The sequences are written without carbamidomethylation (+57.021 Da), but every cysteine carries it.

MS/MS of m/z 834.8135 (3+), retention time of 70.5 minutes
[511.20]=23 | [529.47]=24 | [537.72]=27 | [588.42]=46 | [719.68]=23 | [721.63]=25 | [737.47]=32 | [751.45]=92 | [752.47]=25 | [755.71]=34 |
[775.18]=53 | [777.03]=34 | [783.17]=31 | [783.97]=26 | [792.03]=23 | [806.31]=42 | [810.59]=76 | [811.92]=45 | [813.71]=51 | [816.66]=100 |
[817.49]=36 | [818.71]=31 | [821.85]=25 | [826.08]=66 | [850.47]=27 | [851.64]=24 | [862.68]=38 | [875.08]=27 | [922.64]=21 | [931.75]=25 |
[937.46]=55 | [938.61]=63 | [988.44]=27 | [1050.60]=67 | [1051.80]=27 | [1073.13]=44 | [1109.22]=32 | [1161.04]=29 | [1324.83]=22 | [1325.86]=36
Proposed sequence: SSIAGLLLKPTNEKLSVYTALQR
Probability correct: 90%
Other possibilities: nothing close
PTMs: none | Chemical formula: C112H192N30O34 | Mass error: -1.2 ppm | Explained intensity: 31% | Backbone bonds with an ion: 7 of 22 | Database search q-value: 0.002 | Source protein: Plectin (Plec, Q9QXS1) | Protein positions: 2840-2862 | Species: Mus musculus | Observed mass: 2501.419 Da
Peaks accounted for:
y(5) 588.42
b(8)-H2O 737.47
y(6) 751.45
y(6) M+1 752.47
y(21)^3+ or b(22)^3+ 777.03
y(14)^2+ 810.59
y(7) 850.47
y(8) 937.46
y(9) 1050.60
b(13) 1324.83

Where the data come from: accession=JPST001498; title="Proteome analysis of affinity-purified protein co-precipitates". Source species: Mus musculus. Conditions of this sample: strain: 3T3-L1; material: pre-adipocyte cells; treatment: bait: FLAG-tagged human JMJD1A; extract: tandem affinity purification (anti-FLAG then anti-JMJD1A). The protease used was trypsin. Acquired on LTQ Orbitrap Elite. Fragment masses are of low resolution, good to about 0.5 m/z.